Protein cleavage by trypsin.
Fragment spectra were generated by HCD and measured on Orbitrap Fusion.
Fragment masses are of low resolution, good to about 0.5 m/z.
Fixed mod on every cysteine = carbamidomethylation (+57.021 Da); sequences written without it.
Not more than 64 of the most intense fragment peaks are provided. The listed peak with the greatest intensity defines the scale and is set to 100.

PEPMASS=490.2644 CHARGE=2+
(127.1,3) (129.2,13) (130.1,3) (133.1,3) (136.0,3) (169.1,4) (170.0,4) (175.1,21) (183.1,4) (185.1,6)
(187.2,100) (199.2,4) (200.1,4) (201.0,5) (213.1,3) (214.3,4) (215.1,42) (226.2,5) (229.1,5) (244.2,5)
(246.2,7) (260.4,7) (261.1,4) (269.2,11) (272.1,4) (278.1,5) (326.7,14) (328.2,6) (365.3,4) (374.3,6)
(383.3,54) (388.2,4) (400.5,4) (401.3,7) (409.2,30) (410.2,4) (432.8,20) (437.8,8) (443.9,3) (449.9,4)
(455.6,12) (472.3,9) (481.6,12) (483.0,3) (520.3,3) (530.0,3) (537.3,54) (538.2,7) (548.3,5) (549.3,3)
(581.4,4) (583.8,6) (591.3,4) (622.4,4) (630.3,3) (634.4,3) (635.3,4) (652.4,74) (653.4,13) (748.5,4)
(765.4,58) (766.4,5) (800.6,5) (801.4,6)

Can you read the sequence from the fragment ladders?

The neutral mass is 978.514 Da for the 2+ precursor at m/z 490.2644.

y ions, from the C-terminus, starting at water plus a proton (19.018):
y1 175.1: +156.1 = R
y2 246.2: +71.1 = A
y3 409.2: +163.0 = Y
y4 537.3: +128.1 = K/Q
y5 652.4: +115.1 = D
y6 765.4: +113.0 = L/I
Between the last y ion and the whole peptide (MH+): 214.1 = a mass that would fit D + V, or L/I + T

With a proton (1.007) as the starting point, the b ladder from the N-terminus reads:
b2 215.1: +214.1 = a mass that would fit D + V, or L/I + T
b3 328.2: +113.1 = L/I

These steps get as far as [214.1 Da]LD(K/Q)YAR, leaving the gaps open. Leu and Ile weigh the same, so both are written L.

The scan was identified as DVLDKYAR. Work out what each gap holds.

214.1 = DV (calculated 214.095)
Calculated mass 978.513 Da; observed 978.514 Da.

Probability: 0.99
Assigned peaks: 175.1 is y1+, 246.2 is y2+, 409.2 is y3+, 537.3 is y4+, 269.2 is y4++, 652.4 is y5+, 326.7 is y5++, 765.4 is y6+, 383.3 is y6++, 432.8 is y7++, 215.1 is b2+, 328.2 is b3+, 229.1 is y2-NH3+, 520.3 is y4-NH3+, 634.4 is y5-H2O+, 635.3 is y5-NH3+, 187.2 is a2+, 481.6 is prec-H2O++, 136.0 is Y immonium, 410.2 is y3+ isotope, 538.2 is y4+ isotope, 653.4 is y5+ isotope, 766.4 is y6+ isotope